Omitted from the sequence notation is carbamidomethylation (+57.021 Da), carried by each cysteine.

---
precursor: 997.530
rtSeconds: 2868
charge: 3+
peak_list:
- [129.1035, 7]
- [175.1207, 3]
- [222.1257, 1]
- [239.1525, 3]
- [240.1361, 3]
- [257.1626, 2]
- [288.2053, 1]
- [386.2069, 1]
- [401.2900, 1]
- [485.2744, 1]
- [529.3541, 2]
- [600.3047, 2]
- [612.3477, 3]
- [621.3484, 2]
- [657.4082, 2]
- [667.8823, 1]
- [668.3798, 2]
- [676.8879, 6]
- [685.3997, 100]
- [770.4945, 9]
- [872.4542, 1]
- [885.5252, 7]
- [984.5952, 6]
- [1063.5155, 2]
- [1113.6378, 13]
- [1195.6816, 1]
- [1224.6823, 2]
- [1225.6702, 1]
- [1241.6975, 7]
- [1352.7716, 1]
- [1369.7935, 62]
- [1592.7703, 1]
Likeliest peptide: [Acetyl]-GSSRVESQSSFGTLRKQEVDLQQLIR
Match confidence: 90%
Elemental formula: C126H212N40O44
Calculated monoisotopic mass: 2989.5581 Da
Bond coverage: 11 of 25
Source protein: Gasdermin-E (GSDME, O60443)
Observed mass: 2989.568 Da
Peak assignments:
175.1207,y1
257.1626,int(KQ)
288.2053,y2
386.2069,int(KQE)
401.2900,y3
485.2744,int(KQEV)
529.3541,y4
612.3477,y10-H2O++
621.3484,y10++
657.4082,y5
676.8879,y11-NH3++
685.3997,y11++
770.4945,y6
885.5252,y7
984.5952,y8
1113.6378,y9
1224.6823,y10-NH3
1241.6975,y10
1352.7716,y11-NH3
1369.7935,y11

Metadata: The biological source of the sample is Homo sapiens. Precursors were fragmented using HCD.